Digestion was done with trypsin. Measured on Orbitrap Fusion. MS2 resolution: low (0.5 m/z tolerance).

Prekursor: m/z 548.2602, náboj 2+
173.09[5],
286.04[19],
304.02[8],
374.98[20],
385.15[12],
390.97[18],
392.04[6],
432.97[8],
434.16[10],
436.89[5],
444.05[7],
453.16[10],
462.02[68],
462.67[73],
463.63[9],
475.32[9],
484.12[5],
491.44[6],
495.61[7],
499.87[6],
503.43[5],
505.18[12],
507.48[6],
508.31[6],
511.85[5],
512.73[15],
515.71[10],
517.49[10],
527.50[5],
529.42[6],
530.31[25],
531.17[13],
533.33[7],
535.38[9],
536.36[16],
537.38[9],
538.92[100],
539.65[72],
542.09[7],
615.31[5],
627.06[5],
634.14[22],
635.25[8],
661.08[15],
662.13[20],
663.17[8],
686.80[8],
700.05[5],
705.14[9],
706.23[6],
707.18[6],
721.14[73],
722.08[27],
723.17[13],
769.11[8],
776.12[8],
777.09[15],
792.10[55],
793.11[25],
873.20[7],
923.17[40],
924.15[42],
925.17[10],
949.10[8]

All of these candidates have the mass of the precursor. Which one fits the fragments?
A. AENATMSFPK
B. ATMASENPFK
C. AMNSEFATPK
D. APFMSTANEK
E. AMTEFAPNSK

Answer: B
The b and y ion matches total 4 for A, 13 for B, 3 for C, 5 for D and 6 for E.

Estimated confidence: 0.99
What each peak is: {"538.92": "precursor-H2O²⁺", "462.67": "y8²⁺", "721.14": "y6", "462.02": "b5", "792.10": "y7", "923.17": "y8", "722.08": "y6 iso1", "793.11": "y7 iso1", "634.14": "y5", "374.98": "b4", "286.04": "b3-H2O", "390.97": "y3", "512.73": "y9²⁺", "505.18": "y4", "705.14": "b7", "635.25": "y5 iso1", "304.02": "b3", "949.10": "b9", "444.05": "b5-H2O", "392.04": "y3 iso1", "173.09": "b2"}